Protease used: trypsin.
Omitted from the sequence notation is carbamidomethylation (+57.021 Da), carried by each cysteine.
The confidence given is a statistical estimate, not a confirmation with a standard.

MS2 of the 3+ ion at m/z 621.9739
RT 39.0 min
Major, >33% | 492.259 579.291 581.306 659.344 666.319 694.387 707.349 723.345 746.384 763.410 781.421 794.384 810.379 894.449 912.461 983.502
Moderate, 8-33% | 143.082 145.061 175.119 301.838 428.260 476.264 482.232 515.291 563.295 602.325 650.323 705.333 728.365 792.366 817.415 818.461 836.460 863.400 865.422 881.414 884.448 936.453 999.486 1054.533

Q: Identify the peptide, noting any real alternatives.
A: STGVHVLSMAASGSSGM(+15.99)LR
Reliability: 99%

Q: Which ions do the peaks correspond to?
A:
143.082	internal AA
145.061	internal SG
175.119	y1+
428.260	y4-CH4SO+
482.232	b5+
492.259	y4+
515.291	y5-CH4SO+
563.295	b6-H2O+
579.291	y5+
581.306	b6+
602.325	y6-CH4SO+
659.344	y7-CH4SO+
666.319	y6+
694.387	b7+
705.333	y7-H2O+
723.345	y7+
746.384	y8-CH4SO+
763.410	b8-H2O+
781.421	b8+
792.366	y8-H2O+
810.379	y8+
817.415	y9-CH4SO+
863.400	y9-H2O+
881.414	y9+
894.449	b9-H2O+
912.461	b9+
983.502	b10+
1054.533	b11+

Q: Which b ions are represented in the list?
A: b5, b6, b7, b8, b9, b10 and b11.

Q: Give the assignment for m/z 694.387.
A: The ion at m/z 694.387 is b7+, corresponding to the first 7 residues (STGVHVL), charge 1+.

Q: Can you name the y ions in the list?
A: y1, y4, y5, y6, y7, y8 and y9.